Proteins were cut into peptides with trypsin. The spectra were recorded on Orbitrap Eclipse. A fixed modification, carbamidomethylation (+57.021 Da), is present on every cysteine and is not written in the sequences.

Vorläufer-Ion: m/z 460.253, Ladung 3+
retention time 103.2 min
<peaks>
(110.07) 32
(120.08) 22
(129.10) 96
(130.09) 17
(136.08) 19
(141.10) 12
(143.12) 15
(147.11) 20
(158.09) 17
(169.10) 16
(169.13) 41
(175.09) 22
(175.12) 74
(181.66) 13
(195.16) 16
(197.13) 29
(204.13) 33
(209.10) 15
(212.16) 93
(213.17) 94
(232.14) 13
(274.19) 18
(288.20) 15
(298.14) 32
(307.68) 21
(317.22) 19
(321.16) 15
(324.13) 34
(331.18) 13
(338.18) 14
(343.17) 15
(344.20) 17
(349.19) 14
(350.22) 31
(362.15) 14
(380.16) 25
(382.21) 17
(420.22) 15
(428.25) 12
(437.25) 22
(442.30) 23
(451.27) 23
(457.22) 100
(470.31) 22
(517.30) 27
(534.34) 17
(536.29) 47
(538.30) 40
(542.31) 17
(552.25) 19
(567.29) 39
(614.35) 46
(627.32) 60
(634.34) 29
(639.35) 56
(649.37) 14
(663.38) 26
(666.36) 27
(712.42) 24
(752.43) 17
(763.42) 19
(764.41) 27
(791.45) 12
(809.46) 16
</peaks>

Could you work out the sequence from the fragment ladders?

A precursor at m/z 460.253 with charge 3+ means a neutral mass of 1377.737 Da.

y series from the C-terminal end, starting value H2O + H+ (19.018):
y1 175.12: +156.10 = R
y2 338.18: +163.06 = Y
y3 437.25: +99.07 = V
y4 538.30: +101.05 = T
y5 639.35: +101.05 = T
y6 752.43: +113.08 = L/I
y7 809.46: +57.03 = G
Step from the final y ion to the whole peptide (MH+): 569.28 = a gap, left open

b series | from N-terminus | start H+ (1.007):
b? 343.17: +342.16 = a gap that may be R + W (this step gives no order)
b? 457.22: +114.05 = N
b? 627.32: +170.10 = a gap that may be A + V, or G + L/I (this step gives no order)

b 457.22 plus y 809.46 differs from the neutral mass plus two protons by 113.07 = L/I

What the steps support is [342.16]NLGLTTVYR; they leave the rest open. L stands for leucine or isoleucine, which have the same mass.

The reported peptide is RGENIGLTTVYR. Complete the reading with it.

RGE accounts for the 342.16 gap (calc. 342.165).
The whole peptide comes to 1377.736 Da, against 1377.737 measured.

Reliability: 99%
Peaks accounted for:
- Y immonium, 136.08
- y(1)-NH3, 158.09
- y(1), 175.12
- y(2)-NH3, 321.16
- y(2), 338.18
- b(3), 343.17
- y(3)-NH3, 420.22
- y(3), 437.25
- b(4), 457.22
- y(4), 538.30
- b(6), 627.32
- y(5), 639.35
- y(6), 752.43
- y(7)-H2O, 791.45
- y(7), 809.46
Probably co-isolated: VIHADIDPAEIGK, charge 3, m/z 459.92; its peaks: y(1) 147.11, y(2) 204.13, y(3) 317.22, b(3) 350.22, y(5) 517.30, b(5) 536.29, y(6) 614.35, b(6) 649.37